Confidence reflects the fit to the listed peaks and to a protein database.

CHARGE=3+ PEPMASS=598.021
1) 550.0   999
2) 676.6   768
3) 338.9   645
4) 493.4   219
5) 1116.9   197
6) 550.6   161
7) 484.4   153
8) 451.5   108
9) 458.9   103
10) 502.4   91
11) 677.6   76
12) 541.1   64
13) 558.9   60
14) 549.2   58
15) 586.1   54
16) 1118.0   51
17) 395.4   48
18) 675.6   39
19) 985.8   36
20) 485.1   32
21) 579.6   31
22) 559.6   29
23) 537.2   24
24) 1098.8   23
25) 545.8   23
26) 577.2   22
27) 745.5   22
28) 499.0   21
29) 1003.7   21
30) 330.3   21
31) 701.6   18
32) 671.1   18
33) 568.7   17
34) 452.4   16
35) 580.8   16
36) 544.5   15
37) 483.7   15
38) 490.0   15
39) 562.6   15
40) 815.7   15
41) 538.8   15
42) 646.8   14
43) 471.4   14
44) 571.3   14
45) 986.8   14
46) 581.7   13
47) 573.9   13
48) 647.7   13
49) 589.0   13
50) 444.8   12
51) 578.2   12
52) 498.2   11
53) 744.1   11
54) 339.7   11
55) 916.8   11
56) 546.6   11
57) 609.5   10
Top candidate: [TMTpro]-DPALNTSLPQK[TMTpro] [0.99]
Modified residues: a TMTpro tag on the N-terminus and a TMTpro tag on K11; Bonds covered: 5 of 10; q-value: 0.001; Organism: Homo sapiens; Measured neutral mass: 1791.041 Da; Order not shown by the fragments: D1-T6
Matched peaks:
ion	m/z
y(3)++	338.9
y(4)++	395.4
y(1)+	451.5
y(1)+ iso1	452.4
b(6)++	458.9
b(7)-H2O++	493.4
b(7)++	502.4
b(8)-H2O++	550.0
b(8)++	558.9
y(2)+	579.6
y(3)+	676.6
y(3)+ iso1	677.6
b(7)+	1003.7
b(8)-H2O+	1098.8
b(8)+	1116.9
b(8)+ iso1	1118.0

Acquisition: Material from Homo sapiens was analysed. Sample conditions: strain: Ramos; material: cells. The proteins were cleaved with trypsin. Fragmentation = CID. Fragment masses are of low resolution, good to about 0.5 m/z.